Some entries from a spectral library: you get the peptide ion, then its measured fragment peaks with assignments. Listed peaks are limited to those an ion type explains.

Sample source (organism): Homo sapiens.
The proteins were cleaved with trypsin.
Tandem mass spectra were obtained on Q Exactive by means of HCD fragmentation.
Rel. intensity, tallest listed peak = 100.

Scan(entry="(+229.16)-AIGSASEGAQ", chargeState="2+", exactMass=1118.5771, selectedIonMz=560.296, mz=[101.0711,102.0551,147.0760,199.0709,201.0862,217.0811,218.1127,230.1689,273.2109,274.1025,301.2062,386.2948,414.2901,471.3128,530.3476,540.3329,558.3440,601.3856,611.3687,629.3804,688.4196,698.4015,716.4127,817.4598,845.4541,902.4756,945.5213,973.5080], I=[15,25,100,7,8,7,12,39,6,6,20,4,18,14,5,8,29,8,7,27,5,15,23,8,13,28,7,3], ann=["immonium Q","immonium E","y1","internal SE-H2O","y2-NH3","internal SE","y2","tag ion","a1","internal SEG","b1","a2","b2","b3","a4","b4-H2O","b4","a5","b5-H2O","b5","a6","b6-H2O","b6","a7","b7","b8","a9","b9"])
Reliability: high, 99%